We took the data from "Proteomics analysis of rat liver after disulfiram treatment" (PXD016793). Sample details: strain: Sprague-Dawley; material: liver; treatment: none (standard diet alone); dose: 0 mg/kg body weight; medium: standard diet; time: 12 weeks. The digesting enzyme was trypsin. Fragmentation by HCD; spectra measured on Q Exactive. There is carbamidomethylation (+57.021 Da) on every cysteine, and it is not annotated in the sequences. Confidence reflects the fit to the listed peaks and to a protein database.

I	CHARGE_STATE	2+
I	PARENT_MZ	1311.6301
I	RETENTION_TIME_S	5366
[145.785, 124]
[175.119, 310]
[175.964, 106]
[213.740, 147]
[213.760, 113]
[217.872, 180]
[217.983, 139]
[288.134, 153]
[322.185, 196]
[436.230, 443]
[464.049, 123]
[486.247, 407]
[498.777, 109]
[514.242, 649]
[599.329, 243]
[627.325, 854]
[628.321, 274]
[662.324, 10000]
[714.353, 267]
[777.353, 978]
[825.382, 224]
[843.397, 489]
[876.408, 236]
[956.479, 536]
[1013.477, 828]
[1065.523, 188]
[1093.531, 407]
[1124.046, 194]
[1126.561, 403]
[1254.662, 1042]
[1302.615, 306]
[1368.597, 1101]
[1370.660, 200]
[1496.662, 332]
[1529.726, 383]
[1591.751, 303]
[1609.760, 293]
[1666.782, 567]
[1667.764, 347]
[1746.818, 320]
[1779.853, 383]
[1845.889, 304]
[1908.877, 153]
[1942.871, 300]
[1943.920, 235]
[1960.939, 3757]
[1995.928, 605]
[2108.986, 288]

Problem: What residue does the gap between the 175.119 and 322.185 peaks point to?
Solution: The step is 147.066; phenylalanine (F) has residue mass 147.068 and matches it.

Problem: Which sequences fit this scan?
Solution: GTFAHLSELHCDKLHVDPENFR
Match probability: 99%

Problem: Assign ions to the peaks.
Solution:
- 175.119: y1
- 322.185: y2
- 436.230: y3
- 662.324: y5
- 777.353: y6
- 876.408: y7
- 1013.477: y8
- 1126.561: y9
- 1254.662: y10
- 1529.726: y12
- 1666.782: y13
- 1779.853: y14
- 1908.877: y15
- 1995.928: y16
- 2108.986: y17
- 514.242: b5
- 627.325: b6
- 714.353: b7
- 843.397: b8
- 956.479: b9
- 1093.531: b10
- 1368.597: b12
- 1609.760: b14
- 1746.818: b15
- 1845.889: b16
- 1960.939: b17
- 288.134: b3-H2O
- 825.382: b8-H2O
- 1591.751: b14-H2O
- 1943.920: b17-NH3
- 486.247: a5
- 599.329: a6
- 1302.615: precursor-H2O²⁺